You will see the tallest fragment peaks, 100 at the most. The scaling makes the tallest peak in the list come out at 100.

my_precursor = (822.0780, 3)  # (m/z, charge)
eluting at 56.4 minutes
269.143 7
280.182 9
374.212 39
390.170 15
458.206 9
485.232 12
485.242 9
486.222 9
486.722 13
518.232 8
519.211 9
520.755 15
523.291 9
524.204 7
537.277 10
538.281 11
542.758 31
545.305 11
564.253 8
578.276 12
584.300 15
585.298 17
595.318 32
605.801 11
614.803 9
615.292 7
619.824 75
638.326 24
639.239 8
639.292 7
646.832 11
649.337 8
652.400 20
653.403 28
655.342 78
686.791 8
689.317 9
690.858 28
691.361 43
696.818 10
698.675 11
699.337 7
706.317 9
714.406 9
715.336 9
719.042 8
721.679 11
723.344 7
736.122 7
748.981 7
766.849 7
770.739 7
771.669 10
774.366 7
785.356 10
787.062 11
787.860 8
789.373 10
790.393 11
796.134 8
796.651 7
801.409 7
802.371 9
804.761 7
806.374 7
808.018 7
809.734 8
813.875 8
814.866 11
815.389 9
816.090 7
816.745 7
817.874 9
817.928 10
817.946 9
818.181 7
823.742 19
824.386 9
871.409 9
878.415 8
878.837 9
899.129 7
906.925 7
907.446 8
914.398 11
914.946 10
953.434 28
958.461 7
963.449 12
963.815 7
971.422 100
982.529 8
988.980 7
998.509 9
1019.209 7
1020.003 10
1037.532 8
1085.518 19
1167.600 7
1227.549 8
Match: IGVPTALTNDANAAAIGEM(+15.99)TYGAAR (firm, 99%)
Mods: oxidation on M19 | Chemical formula: C104H170N30O37S | Theoretical neutral mass: 2463.2064 Da | Share of listed intensity explained: 23% | Precursor neutral mass: 2463.212 Da
Peak annotations: y5^2 269.143, y4 374.212, y9^2 486.222, y5 537.277, y10^2 542.758, y11^2 578.276, y6 638.326, b7 652.400, y7 785.356, y18^2 906.925, y8 914.398, y19^2 963.449, y9 971.422, b10 982.529, b12 1167.600

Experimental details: Enzyme used for proteolysis: trypsin. Acquisition instrument: timsTOF Pro.